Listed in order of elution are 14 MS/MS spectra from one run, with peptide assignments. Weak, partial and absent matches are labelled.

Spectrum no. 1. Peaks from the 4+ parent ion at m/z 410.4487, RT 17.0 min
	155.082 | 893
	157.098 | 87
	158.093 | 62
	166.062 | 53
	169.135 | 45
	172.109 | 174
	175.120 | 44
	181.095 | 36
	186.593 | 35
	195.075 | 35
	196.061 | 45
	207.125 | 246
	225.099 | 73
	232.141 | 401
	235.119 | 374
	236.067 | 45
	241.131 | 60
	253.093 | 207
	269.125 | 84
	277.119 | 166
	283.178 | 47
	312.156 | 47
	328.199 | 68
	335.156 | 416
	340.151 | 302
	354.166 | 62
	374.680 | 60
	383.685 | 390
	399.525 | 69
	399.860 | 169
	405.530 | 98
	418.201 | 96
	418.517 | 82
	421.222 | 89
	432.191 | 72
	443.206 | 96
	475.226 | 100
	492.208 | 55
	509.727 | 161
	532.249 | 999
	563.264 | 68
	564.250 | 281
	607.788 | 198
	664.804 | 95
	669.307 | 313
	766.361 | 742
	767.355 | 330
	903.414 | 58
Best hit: none found

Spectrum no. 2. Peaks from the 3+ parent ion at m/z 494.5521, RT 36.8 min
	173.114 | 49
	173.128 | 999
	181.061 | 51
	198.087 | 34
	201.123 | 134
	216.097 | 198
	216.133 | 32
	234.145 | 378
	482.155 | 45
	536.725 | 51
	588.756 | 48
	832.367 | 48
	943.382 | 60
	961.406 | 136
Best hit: no reliable match

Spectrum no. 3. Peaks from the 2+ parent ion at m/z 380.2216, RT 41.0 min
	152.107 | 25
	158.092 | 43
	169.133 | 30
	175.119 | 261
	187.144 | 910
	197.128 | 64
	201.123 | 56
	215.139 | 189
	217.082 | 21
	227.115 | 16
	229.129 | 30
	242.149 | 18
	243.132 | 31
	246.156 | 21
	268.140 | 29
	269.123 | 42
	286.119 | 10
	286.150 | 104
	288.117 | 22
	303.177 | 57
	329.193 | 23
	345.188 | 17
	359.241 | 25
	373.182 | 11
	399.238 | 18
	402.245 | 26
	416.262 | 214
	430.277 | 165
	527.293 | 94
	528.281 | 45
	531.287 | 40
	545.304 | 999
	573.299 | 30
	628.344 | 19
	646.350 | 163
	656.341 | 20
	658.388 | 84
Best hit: LTDALAR
ID confidence: 0.95
Other candidates: none
Fragment assignments: 158.09 is y1-NH3, 175.12 is y1, 187.14 is a2, 197.13 is b2-H2O, 215.14 is b2, 217.08 is int(TD), 229.13 is y2-NH3, 246.16 is y2, 288.12 is int(TDA), 359.24 is y3, 430.28 is y4, 527.29 is y5-H2O, 528.28 is y5-NH3, 545.30 is y5, 628.34 is y6-H2O, 646.35 is y6

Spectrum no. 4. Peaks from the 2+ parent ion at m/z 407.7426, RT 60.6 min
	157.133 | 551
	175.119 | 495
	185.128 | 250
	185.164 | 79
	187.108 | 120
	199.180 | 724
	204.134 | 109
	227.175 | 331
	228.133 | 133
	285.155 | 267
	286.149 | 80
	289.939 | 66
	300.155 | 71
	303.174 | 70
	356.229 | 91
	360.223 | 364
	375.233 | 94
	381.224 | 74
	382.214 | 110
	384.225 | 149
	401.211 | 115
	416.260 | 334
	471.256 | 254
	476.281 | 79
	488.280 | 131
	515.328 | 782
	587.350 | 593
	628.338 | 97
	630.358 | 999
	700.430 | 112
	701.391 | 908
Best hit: IADVLQR
ID confidence: 0.90
Other candidates: none
Fragment assignments: 157.13 is a2, 175.12 is y1, 185.13 is b2, 286.15 is y2-NH3, 300.16 is b3, 303.17 is y2, 416.26 is y3, 515.33 is y4, 630.36 is y5, 701.39 is y6
Looks chimeric with: LLVQGVGK (2+, m/z 407.26): 204.13 is y2, 227.18 is b2, 360.22 is y4, 488.28 is y5, 587.35 is y6, 700.43 is y7

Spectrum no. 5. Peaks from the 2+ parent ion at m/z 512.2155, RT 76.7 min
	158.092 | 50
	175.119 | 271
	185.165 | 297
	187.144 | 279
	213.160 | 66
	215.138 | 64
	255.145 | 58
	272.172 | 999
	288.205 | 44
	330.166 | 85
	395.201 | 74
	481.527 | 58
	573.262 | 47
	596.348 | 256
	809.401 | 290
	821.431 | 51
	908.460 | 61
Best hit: DGMFDADPR
ID confidence: 0.75
Other candidates: none
Fragment assignments: 158.09 is y1-NH3, 175.12 is y1, 255.15 is y2-NH3, 272.17 is y2, 573.26 is y5

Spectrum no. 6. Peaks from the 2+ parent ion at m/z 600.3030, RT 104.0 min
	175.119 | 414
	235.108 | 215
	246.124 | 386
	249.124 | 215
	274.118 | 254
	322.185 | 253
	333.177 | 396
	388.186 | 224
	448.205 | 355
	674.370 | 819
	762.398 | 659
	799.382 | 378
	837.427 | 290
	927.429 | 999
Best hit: FSQYLLDADK
ID confidence: 0.90
Other candidates: none
Fragment assignments: 235.11 is b2, 333.18 is y3, 448.21 is y4, 674.37 is y6, 837.43 is y7

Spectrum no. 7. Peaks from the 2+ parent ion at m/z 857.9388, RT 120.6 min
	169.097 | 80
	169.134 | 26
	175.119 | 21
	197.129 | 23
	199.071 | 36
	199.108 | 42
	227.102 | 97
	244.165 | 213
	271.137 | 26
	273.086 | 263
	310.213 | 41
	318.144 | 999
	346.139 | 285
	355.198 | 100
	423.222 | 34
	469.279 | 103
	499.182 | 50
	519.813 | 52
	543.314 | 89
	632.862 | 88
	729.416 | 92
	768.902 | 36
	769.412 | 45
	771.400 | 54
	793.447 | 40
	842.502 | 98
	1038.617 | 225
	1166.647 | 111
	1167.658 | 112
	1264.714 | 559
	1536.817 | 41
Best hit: no confident match

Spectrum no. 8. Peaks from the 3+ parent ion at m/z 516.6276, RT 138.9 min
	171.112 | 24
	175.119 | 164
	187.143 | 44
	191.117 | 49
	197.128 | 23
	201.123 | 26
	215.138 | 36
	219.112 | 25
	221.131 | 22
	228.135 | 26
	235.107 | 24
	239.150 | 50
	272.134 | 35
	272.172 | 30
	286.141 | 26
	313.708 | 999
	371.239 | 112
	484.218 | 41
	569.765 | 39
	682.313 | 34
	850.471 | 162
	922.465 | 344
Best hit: unidentified

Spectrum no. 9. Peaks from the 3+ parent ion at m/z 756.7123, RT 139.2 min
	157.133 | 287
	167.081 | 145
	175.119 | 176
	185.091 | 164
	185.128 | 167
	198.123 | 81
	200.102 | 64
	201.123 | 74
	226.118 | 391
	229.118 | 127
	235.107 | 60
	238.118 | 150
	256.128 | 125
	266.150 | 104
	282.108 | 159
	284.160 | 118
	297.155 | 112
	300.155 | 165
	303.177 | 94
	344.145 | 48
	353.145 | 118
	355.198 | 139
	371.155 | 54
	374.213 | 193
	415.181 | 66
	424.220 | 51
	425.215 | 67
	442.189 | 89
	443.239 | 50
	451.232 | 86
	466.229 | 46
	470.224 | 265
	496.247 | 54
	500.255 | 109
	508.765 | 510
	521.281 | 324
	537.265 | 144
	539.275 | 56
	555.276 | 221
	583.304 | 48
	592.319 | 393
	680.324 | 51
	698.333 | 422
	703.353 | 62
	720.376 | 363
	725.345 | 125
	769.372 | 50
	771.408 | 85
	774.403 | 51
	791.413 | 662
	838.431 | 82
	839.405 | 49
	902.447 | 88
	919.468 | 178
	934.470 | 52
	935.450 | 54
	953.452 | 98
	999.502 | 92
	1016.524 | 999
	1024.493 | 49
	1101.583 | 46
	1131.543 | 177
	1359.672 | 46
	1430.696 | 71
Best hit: unassigned

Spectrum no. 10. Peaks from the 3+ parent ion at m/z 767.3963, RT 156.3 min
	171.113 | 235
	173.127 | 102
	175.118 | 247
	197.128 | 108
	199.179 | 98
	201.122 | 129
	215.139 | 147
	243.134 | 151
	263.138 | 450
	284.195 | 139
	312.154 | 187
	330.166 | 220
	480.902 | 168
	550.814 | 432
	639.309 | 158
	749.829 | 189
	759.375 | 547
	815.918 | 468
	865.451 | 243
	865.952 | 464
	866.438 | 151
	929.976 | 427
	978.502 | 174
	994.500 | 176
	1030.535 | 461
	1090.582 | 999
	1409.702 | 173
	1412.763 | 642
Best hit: unknown

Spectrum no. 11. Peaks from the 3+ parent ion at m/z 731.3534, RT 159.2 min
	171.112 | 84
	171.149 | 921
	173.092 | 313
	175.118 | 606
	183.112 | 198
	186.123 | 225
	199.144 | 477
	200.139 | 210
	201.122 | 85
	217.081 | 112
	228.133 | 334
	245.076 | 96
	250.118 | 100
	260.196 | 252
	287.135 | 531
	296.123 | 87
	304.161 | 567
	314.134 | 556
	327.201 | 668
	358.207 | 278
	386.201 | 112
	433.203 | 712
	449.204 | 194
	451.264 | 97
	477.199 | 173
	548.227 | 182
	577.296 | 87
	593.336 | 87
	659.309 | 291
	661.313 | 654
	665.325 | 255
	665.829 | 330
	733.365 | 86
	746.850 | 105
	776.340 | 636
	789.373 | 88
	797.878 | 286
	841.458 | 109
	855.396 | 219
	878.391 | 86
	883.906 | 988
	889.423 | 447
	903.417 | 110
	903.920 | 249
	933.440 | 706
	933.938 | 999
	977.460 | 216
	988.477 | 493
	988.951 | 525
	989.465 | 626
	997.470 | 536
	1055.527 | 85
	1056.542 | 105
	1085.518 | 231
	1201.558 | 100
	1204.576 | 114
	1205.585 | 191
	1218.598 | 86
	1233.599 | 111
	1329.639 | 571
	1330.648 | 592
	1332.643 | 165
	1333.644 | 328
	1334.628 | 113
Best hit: not identified
Part of the spectrum fits: TANVPTDYPFEDFKDIYR (3+, m/z 731.02): 173.09 is b2, 175.12 is y1, 287.14 is b3, 386.20 is b4, 451.26 is y3, 841.46 is y6, 1329.64 is y10

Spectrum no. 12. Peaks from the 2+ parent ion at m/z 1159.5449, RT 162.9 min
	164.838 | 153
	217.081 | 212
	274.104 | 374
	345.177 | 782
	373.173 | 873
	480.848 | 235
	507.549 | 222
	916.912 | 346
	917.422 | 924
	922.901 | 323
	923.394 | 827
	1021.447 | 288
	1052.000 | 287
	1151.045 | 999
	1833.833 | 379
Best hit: no confident match

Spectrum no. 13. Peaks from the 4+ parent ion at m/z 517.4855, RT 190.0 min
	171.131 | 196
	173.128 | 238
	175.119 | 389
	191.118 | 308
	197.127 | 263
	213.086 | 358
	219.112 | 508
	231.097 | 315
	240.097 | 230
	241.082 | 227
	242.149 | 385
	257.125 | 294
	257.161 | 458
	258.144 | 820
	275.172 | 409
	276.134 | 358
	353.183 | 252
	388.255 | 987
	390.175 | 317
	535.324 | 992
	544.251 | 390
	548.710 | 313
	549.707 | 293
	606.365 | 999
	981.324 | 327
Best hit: not identified

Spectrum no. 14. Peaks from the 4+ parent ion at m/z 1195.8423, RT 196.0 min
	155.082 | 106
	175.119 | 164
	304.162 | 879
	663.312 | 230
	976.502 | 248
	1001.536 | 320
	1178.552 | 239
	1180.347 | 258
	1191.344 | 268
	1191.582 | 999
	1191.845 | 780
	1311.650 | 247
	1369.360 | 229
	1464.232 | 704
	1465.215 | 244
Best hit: unassigned

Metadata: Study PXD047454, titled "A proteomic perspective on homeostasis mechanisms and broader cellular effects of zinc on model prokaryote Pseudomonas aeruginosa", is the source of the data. Sample organism: Pseudomonas aeruginosa PAO1. Proteins were proteolysed with trypsin. Instrument of acquisition: Q Exactive.